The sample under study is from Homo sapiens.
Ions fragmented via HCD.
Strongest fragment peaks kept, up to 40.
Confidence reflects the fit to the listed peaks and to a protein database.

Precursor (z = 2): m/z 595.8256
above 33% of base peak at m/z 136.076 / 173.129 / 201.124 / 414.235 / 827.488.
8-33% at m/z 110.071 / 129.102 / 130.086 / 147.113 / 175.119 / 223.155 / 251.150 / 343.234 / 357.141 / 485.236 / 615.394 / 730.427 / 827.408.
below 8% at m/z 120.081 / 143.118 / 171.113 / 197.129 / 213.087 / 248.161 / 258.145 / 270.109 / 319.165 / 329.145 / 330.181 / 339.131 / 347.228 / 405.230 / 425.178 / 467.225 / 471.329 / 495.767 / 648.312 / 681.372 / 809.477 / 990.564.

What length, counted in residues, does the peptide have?
Its length is 11 residues.

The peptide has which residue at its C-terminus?
Lysine [K].

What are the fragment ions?
129.102 y1-H2O; 130.086 y1-NH3; 136.076 immonium Y; 147.113 y1; 173.129 a2; 197.129 internal PV; 201.124 b2; 213.087 internal PD; 270.109 internal PDG; 343.234 y3; 357.141 internal PDGS; 405.230 y8-H2O++; 414.235 y8++; 471.329 y4; 485.236 internal PDGSK; 495.767 y9++

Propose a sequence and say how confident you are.
SLYPDGSKPVK (very high)

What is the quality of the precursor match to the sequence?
+2.0 ppm, based on a calculated m/z of 595.8244.

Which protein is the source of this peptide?
Transgelin (TAGLN, Q01995), residues 68 to 78.

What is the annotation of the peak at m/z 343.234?
m/z 343.234 is identified as y3, representing the last 3 residues (PVK), charge 1+.